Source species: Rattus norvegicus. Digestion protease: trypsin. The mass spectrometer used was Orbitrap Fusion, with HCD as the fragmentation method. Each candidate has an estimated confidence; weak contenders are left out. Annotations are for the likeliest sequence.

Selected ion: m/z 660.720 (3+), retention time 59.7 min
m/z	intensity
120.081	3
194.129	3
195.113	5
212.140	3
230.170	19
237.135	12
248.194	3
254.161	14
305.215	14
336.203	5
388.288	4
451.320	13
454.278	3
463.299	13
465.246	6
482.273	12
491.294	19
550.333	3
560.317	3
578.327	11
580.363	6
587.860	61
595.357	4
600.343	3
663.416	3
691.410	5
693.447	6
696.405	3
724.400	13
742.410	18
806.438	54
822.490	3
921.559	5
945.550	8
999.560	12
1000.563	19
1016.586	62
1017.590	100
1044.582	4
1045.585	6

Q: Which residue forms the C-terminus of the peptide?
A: K = lysine.

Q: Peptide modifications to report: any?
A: Yes, it is modified: a TMTpro tag on the N-terminus and a TMTpro tag on K11.

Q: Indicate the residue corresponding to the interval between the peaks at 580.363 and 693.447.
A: The peaks are 113.084 apart, matching leucine or isoleucine (L/I) with residue mass 113.084.

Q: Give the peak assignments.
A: 451.320 = y_1 +K(tmtpro), 580.363 = y_2 +E, 693.447 = y_3 +L, 822.490 = y_4 +E, 921.559 = y_5 +V, 587.860 = y_7²⁺ +PR, 491.294 = b_1 +(tmtpro)-W, 578.327 = b_2 +S, 691.410 = b_3 +L, 806.438 = b_4 +D, 560.317 = b_2-H2O, 463.299 = a_1, 550.333 = a_2, 663.416 = a_3, 482.273 = int. LDPR, 595.357 = int. PRVEL, 724.400 = int. PRVELE, 305.215 = intact tag

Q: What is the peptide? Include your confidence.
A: (tmtpro)-WSLDPRVELEK(tmtpro)
Probability: 99%
Other possibilities: none